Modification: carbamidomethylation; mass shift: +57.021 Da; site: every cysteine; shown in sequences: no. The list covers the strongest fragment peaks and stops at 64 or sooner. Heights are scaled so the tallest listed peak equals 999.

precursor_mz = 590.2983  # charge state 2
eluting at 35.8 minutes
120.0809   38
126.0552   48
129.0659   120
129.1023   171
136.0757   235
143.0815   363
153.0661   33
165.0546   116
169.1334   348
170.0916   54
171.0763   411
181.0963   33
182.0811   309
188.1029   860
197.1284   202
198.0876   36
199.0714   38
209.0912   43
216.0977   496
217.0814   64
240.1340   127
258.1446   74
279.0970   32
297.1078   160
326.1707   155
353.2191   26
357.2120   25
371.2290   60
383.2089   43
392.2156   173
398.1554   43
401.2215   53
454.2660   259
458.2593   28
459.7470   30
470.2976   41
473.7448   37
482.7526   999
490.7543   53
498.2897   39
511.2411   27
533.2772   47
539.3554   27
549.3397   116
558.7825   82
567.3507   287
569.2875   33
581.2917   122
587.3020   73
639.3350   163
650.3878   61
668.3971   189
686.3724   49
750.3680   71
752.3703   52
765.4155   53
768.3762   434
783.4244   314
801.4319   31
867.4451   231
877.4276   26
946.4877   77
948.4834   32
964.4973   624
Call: NTPVEKLTDY
Conf.: very high
Mods: none
Elemental formula: C52H82N12O19
Theoretical neutral mass: 1178.5819 Da
Error: +0.1 ppm
Cleavages seen: 9 of 9
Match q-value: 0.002
Source protein: Leucine-rich PPR motif-containing protein, mitochondrial (LRPPRC, P42704)
Organism: Homo sapiens
Termini: one end was not made by the enzyme
Labelled peaks: 182.08 y1 | 297.11 y2 | 398.16 y3 | 511.24 y4 | 639.34 y5 | 768.38 y6 | 867.45 y7 | 964.50 y8 | 482.75 y8(2+) | 533.28 y9(2+) | 216.10 b2 | 279.10 y2-H2O | 750.37 y6-H2O | 946.49 y8-H2O | 473.74 y8-H2O(2+) | 198.09 b2-H2O | 199.07 b2-NH3 | 765.42 b7-NH3 | 383.21 b7-NH3(2+) | 490.75 b9-H2O(2+) | 188.10 a2 | 581.29 parent-H2O(2+) | 169.13 internal PV-CO | 197.13 internal PV | 217.08 internal TD | 240.13 internal EK-H2O | 258.14 internal EK | 326.17 internal PVE | 353.22 internal EKL-H2O | 357.21 internal VEK | 371.23 internal EKL | 454.27 internal PVEK | 458.26 internal KLTD | 470.30 internal VEKL | 567.35 internal PVEKL | 668.40 internal PVEKLT | 136.08 Imm-Y

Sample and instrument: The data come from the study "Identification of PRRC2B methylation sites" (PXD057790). The sample was prepared from Homo sapiens. The study asks whether arginines in the RG-rich regions of the human RNA-binding protein PRRC2B are methylated. HA-tagged PRRC2B was immunoprecipitated from transfected HEK 293T cells, digested with chymotrypsin and analysed by LC-MS/MS to map methylated arginines. Conditions of this sample: strain: HEK 293T; extract: chymotrypsin digest. Digestion was done with chymotrypsin. Peptides were fragmented with HCD and the spectra were recorded on Q Exactive.